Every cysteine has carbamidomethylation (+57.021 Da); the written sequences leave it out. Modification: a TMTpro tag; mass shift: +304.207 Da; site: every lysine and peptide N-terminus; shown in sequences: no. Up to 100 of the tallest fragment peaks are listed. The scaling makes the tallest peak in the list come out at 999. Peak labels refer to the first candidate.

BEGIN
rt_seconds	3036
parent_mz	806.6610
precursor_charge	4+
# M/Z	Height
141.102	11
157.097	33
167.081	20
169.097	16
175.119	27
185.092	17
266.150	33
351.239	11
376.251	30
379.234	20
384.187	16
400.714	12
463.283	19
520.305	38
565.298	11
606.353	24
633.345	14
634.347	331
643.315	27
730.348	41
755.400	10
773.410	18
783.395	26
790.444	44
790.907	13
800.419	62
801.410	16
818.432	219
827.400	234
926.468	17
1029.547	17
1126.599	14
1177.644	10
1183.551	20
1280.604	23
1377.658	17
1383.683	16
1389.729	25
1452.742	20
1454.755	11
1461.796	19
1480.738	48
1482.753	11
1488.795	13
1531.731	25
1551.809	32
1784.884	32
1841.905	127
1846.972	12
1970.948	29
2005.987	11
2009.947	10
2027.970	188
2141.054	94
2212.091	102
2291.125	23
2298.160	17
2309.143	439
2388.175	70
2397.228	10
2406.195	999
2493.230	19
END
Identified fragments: 141.10 -> int. PA-CO, 157.10 -> int. PS-CO, 167.08 -> int. PS-H2O, 169.10 -> int. PA, 175.12 -> y_1, 185.09 -> int. PS, 266.15 -> int. PPA, 376.25 -> b_1, 379.23 -> int. PPAL, 384.19 -> y_3-NH3, 463.28 -> b_2, 520.31 -> b_3, 565.30 -> int. PPALGE, 606.35 -> a_4, 634.35 -> b_4, 643.32 -> y_7, 730.35 -> y_8, 800.42 -> b_6-H2O, 801.41 -> b_6-NH3, 818.43 -> b_6, 827.40 -> y_9, 926.47 -> y_10, 1183.55 -> y_12, 1280.60 -> y_13, 1377.66 -> y_14, 1531.73 -> y_16, 1784.88 -> y_18, 1841.91 -> y_19, 1846.97 -> b_17, 1970.95 -> y_20, 2009.95 -> y_21-H2O, 2027.97 -> y_21, 2141.05 -> y_22, 2212.09 -> y_23, 2291.13 -> y_24-H2O, 2298.16 -> b_21, 2309.14 -> y_24, 2388.18 -> y_25-H2O, 2397.23 -> b_22, 2406.20 -> y_25, 2493.23 -> y_26
Candidate sequences:
1. ASGNPSPPALGEGPRPGPPPCVPSGGGAPER, probability 99%
Formula: C132[13C]7H220N40[15N]2O44S
Calculated mass: 3222.6165 Da
Cleavages seen: 22 of 30
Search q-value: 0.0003
Taxon: Rattus norvegicus
Residues the ladder does not order: P14-R15, P16-G17, P20-C21, G25-E30

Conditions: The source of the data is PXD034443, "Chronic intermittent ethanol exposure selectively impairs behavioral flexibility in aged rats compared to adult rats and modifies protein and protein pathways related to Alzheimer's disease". Sampled organism(s): Rattus norvegicus. Conditions of this sample: material: hippocampus; time: young adult (8 weeks old at start); tmt mix: ethanol gavage and water gavage rats; fraction: 19. The proteins were cleaved with trypsin. Spectra were acquired on Q Exactive HF.